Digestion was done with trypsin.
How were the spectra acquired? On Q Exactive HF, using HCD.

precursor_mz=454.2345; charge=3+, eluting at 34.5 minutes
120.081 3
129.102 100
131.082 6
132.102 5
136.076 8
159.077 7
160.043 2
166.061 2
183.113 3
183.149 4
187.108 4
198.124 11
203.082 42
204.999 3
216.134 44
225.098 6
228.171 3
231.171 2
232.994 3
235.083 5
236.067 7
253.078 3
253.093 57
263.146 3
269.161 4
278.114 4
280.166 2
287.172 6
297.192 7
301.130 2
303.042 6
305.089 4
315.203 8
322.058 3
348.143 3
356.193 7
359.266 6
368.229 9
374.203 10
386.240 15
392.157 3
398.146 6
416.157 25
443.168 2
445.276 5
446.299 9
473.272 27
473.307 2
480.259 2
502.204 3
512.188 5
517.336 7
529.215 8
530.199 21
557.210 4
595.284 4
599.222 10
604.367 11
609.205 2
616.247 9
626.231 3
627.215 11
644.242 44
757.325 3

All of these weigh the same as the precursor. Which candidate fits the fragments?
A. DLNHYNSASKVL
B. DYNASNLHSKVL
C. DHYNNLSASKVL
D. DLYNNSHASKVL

C. Matched b and y ion counts: 7 for A, 4 for B, 12 for C and 5 for D.

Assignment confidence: almost certain
Annotated peaks: y1 (132.102); y2 (231.171); y3 (359.266); y4 (446.299); y5 (517.336); y6 (604.367); y9++ (473.272); b2 (253.093); b3 (416.157); b4 (530.199); b5 (644.242); b6 (757.325); b2-H2O (235.083); b3-H2O (398.146); b4-H2O (512.188); b5-H2O (626.231); b5-NH3 (627.215); a2 (225.098); a4 (502.204); a5 (616.247); int. ASK-H2O (269.161); int. ASK (287.172); int. SKV-H2O (297.192); int. SKV (315.203); int. SASK (374.203); int. ASKV (386.240); int. YNN (392.157); int. HYNN (529.215); immonium Y (136.076)